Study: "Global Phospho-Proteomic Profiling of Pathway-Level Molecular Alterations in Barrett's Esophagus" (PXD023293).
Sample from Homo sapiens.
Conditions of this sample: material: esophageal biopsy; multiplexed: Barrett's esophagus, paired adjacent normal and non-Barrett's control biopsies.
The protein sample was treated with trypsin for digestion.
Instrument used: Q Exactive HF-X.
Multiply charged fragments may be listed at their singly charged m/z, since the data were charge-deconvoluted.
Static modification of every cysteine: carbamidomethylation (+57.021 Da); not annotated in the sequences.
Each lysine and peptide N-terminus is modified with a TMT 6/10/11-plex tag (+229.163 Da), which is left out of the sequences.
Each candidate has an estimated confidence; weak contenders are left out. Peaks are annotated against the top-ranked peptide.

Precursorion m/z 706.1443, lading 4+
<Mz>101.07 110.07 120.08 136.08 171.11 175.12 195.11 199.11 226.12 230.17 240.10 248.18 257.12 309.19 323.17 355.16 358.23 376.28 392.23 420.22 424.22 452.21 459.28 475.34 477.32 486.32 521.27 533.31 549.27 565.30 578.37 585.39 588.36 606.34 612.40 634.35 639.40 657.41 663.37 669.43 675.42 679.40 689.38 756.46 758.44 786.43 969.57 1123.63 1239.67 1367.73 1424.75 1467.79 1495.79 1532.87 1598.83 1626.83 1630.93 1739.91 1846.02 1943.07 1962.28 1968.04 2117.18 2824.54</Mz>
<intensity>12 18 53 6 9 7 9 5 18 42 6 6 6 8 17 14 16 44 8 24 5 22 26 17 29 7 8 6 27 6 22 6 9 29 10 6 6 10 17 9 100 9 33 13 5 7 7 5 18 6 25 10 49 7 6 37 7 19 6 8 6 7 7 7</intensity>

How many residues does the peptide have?
Length: 21 residues.

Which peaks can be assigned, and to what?
  376.28 y1 +K
  475.34 y2 +V
  612.40 y3 +H
  669.43 y4 +G
  756.46 y5 +S
  969.57 y7 +NV
  1239.67 b8
  1367.73 b9 +Q
  1424.75 b10 +G
  1495.79 b11 +A
  1626.83 b12 +M
  1739.91 b13 +L
  1467.79 a11
  1598.83 a12
  257.12 int QGA
  101.07 imm. Q
  110.07 imm. H
  136.08 imm. Y
  230.17 intact tag

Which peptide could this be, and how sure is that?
{"EYRPHLVDQGAMLLNVSGHVK": "very high"}

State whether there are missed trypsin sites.
It has none.

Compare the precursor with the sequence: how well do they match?
Since the calculated m/z is 706.1441, the error works out to +0.2 ppm.